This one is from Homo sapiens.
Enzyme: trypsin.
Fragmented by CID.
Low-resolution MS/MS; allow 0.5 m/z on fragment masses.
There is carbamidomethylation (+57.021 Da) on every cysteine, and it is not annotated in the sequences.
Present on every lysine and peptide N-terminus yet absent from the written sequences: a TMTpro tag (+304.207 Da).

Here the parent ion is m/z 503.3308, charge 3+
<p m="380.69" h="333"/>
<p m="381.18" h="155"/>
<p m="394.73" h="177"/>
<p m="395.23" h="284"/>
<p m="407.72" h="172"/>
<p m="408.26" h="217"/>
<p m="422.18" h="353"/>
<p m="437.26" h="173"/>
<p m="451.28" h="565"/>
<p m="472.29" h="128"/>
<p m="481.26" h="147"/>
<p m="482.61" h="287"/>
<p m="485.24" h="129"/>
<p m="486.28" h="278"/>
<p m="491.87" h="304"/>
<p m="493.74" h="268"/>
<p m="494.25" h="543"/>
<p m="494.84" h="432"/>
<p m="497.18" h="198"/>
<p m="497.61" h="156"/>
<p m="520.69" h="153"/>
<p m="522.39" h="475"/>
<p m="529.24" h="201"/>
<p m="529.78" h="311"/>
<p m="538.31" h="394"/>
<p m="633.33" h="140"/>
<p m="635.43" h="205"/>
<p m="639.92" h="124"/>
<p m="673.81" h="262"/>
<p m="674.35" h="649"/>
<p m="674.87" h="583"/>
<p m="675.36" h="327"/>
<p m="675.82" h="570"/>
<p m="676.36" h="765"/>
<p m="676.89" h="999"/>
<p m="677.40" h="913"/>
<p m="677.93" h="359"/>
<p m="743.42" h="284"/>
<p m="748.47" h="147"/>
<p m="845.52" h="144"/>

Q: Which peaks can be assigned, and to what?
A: 451.28 -> y1, 494.25 -> b6++, 522.39 -> y2, 380.69 -> b4++, 529.78 -> b7++, 635.43 -> y3, 437.26 -> b5++, 497.61 -> parent-H2O+++, 748.47 -> y4

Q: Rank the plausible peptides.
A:
  RGLEILAK (98%)

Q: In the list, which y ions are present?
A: y1, y2, y3 and y4.

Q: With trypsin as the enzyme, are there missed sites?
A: 1, on the C-terminal side of R1.

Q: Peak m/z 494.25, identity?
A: m/z 494.25, ion b6++, the first 6 residues (RGLEIL), charge 2+.

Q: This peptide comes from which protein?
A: NEDD8 ultimate buster 1 (NUB1, Q9Y5A7), residues 191 to 198.